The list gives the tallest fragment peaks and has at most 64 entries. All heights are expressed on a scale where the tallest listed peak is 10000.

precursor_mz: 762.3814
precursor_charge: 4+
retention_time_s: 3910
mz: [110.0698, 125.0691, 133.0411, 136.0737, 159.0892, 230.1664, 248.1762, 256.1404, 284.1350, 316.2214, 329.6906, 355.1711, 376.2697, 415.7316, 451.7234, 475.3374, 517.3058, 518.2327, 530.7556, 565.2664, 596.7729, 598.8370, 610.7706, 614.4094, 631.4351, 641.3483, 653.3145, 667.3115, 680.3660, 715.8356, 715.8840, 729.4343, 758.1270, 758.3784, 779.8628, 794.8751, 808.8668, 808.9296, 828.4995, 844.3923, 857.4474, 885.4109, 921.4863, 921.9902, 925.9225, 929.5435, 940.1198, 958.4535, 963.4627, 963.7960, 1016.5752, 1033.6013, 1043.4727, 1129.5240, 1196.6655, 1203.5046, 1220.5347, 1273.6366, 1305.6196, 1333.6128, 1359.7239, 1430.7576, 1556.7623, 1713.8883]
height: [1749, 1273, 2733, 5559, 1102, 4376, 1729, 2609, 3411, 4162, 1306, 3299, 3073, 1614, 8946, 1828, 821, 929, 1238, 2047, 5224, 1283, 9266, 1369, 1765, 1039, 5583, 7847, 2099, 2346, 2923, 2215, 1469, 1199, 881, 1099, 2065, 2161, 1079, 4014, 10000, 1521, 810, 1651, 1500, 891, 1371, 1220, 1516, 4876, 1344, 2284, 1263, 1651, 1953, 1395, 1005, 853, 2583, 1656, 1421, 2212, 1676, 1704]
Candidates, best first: {"[+229.1629]-SGAGREDSAC[+57.0215]IPWAYYSTVDRVK[+229.1629]": "99%"}
Formula: C128[13C]8H210N34[15N]2O41S; Calculated mass: 3045.5384 Da; Explained intensity: 76%; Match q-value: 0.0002; Protein: Ceruloplasmin (Cp, Q61147); Position in protein: 860-882; Observed mass: 3045.496 Da; Residues the ladder does not order: S1-R5, E6-D7, S8-A9, S17-D20
Fragment matches: 133.0411 -> imm C(cam), 136.0737 -> imm Y, 159.0892 -> imm W, 230.1664 -> intact tag, 256.1404 -> internal PW-CO, 284.1350 -> internal PW, 316.2214 -> y3(2+), 329.6906 -> b5(2+), 355.1711 -> internal PWA, 376.2697 -> y1, 451.7234 -> b7(2+), 475.3374 -> y2, 517.3058 -> y7(2+), 518.2327 -> internal PWAY, 530.7556 -> b9(2+), 598.8370 -> y8(2+), 610.7706 -> b10(2+), 614.4094 -> y3-NH3, 631.4351 -> y3, 641.3483 -> b5-NH3, 667.3115 -> b11(2+), 680.3660 -> y9(2+), 715.8356 -> b12(2+), 715.8840 -> y10(2+), 729.4343 -> y4-NH3, 758.1270 -> precursor-NH3(4+), 758.3784 -> precursor-NH3(4+) iso1, 808.9296 -> y11(2+), 828.4995 -> y5-NH3, 844.3923 -> b14(2+), 857.4474 -> y12(2+), 885.4109 -> b7-NH3, 925.9225 -> b15(2+), 929.5435 -> y6-NH3, 1016.5752 -> y7-NH3, 1033.6013 -> y7, 1043.4727 -> b9-NH3, 1196.6655 -> y8, 1203.5046 -> b10-NH3, 1220.5347 -> b10, 1305.6196 -> a11, 1333.6128 -> b11, 1359.7239 -> y9, 1430.7576 -> y10, 1713.8883 -> y12

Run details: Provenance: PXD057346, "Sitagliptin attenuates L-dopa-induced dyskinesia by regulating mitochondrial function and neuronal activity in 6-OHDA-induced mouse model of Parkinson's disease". The origin of the sample is Mus musculus. The sample: run type: fraction series; material: striatum; mixed conditions: vehicle + L-dopa and sitagliptin + L-dopa; fraction: fraction 05. Enzyme used for proteolysis: trypsin. The measurements used Orbitrap Exploris 240 as the mass spectrometer and HCD for fragmentation.